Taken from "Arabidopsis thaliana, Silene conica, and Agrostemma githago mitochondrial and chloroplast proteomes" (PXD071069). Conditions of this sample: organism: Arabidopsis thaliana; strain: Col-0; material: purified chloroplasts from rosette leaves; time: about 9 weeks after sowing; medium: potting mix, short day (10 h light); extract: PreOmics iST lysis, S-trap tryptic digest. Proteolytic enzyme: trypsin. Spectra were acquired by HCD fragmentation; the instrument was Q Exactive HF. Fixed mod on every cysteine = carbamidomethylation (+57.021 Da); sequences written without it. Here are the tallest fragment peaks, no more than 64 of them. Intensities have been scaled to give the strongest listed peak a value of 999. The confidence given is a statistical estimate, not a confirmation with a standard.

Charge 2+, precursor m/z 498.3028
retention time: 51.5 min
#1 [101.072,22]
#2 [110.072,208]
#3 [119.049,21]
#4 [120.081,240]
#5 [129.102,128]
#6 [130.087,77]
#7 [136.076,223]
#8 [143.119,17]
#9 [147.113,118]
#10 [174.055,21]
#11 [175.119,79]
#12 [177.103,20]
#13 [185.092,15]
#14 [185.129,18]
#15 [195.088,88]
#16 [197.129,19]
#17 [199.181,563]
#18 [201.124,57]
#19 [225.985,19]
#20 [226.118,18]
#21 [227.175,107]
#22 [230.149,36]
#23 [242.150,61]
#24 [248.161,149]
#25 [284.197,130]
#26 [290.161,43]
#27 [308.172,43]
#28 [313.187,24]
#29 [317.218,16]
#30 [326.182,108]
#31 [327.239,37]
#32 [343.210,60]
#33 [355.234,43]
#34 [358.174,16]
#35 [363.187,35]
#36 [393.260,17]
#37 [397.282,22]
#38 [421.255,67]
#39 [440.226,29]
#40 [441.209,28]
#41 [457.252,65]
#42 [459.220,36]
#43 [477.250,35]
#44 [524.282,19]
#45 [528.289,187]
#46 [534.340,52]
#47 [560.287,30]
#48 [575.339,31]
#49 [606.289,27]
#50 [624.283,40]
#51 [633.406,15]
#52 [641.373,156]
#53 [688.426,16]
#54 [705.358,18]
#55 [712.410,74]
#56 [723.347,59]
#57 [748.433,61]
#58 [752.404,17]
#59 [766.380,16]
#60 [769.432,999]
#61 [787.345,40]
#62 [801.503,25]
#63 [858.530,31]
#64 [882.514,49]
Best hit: HGLILVDTK
Assignment confidence: very likely, 90%
Close rivals: -
Modifications: none | Monoisotopic mass: 994.5811 Da | Precursor error: +10.0 ppm | Share of listed intensity explained: 25% | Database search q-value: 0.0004
Fragment assignments: 147.113 -> y(1), 248.161 -> y(2), 363.187 -> y(3), 575.339 -> y(5), 688.426 -> y(6), 801.503 -> y(7), 858.530 -> y(8), 195.088 -> b(2), 308.172 -> b(3), 421.255 -> b(4), 534.340 -> b(5), 633.406 -> b(6), 748.433 -> b(7), 129.102 -> y(1)-H2O, 130.087 -> y(1)-NH3, 230.149 -> y(2)-H2O, 290.161 -> b(3)-H2O, 393.260 -> a(4), 397.282 -> internal GLIL, 110.072 -> immonium H
Probable co-eluting peptide: LIGALANPAR, 2+, precursor 498.30. Ions: 175.119 -> y(1), 227.175 -> b(2), 284.197 -> b(3), 343.210 -> y(3), 355.234 -> b(4), 457.252 -> y(4), 528.289 -> y(5), 641.373 -> y(6), 712.410 -> y(7), 769.432 -> y(8), 882.514 -> y(9)